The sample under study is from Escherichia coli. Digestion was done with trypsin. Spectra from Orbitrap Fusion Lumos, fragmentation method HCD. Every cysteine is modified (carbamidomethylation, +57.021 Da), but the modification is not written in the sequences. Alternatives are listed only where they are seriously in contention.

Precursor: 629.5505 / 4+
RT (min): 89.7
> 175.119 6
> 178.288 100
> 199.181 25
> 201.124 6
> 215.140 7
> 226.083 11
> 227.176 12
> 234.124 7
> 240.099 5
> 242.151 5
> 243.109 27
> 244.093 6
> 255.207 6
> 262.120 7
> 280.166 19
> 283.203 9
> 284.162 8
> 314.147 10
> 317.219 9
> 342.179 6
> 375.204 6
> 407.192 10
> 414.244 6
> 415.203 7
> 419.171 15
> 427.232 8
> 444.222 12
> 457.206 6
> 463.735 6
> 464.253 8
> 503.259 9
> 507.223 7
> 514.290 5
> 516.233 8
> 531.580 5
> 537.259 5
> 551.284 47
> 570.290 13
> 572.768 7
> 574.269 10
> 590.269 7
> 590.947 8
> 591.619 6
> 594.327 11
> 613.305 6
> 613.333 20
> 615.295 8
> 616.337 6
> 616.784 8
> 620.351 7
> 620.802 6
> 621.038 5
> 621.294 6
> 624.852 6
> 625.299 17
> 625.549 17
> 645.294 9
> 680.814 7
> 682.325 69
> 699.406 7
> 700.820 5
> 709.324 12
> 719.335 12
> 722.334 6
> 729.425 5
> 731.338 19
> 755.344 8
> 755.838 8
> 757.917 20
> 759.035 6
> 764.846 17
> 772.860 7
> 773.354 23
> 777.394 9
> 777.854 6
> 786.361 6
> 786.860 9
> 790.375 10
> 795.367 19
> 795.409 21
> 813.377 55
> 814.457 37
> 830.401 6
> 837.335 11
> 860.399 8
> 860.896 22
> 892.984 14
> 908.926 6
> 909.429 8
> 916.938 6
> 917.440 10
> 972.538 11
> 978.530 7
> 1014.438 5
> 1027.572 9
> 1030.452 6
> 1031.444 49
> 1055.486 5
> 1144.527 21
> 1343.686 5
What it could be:
1) NQVDINEIQTAVENQLMSGPYK and an aluminium ion in place of three protons (+23.958 Da), position not fixed by the fragments (90%)
Marked peaks:
y6: 682.33
b7: 813.38
y5: 551.28
b2: 243.11
y7: 795.41
y14++: 795.37
y13++: 731.34
prec-NH3++++ M+1: 625.55
prec-NH3++++: 625.30
b5: 570.29
b2-NH3: 226.08
y14-NH3++: 786.86
y11++: 645.29
y7-H2O: 777.39
y4: 464.25
b8-NH3: 909.43
y12++: 680.81
y13-H2O++: 722.33
y14-H2O++: 786.36
b3: 342.18
b4: 457.21